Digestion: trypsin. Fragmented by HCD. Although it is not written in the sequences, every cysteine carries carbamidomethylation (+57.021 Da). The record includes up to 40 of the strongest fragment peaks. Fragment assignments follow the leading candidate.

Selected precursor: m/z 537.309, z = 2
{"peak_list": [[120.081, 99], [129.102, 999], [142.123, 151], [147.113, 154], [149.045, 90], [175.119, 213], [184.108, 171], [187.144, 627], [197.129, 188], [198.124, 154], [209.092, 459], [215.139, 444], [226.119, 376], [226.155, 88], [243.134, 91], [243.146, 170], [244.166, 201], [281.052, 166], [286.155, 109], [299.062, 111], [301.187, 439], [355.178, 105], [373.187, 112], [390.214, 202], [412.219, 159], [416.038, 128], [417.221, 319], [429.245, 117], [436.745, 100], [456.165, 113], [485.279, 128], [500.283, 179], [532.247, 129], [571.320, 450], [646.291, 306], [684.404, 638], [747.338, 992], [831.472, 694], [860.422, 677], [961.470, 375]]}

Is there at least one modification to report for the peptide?
The answer is no.

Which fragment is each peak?
y1	147.11
y2	244.17
y3	301.19
y4	429.25
y5	500.28
y6	571.32
y7	684.40
y8	831.47
b2	243.15
b3	390.21
y1-H2O	129.10
y2-H2O	226.16
y4-NH3	412.22
b2-NH3	226.12
b3-NH3	373.19
imm. F	120.08

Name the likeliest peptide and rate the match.
  NKFIAAQGPK (prob. 99%)

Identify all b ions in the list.
b2 and b3.

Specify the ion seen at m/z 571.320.
You are looking at y6 at m/z 571.320, which corresponds to the last 6 residues (AAQGPK), charge 1+.

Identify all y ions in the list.
y1, y2, y3, y4, y5, y6, y7 and y8.

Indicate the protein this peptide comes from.
Receptor-type tyrosine-protein phosphatase alpha (PTPRA, P18433), residues 308 to 317 (other genes whose proteins hold it: 1).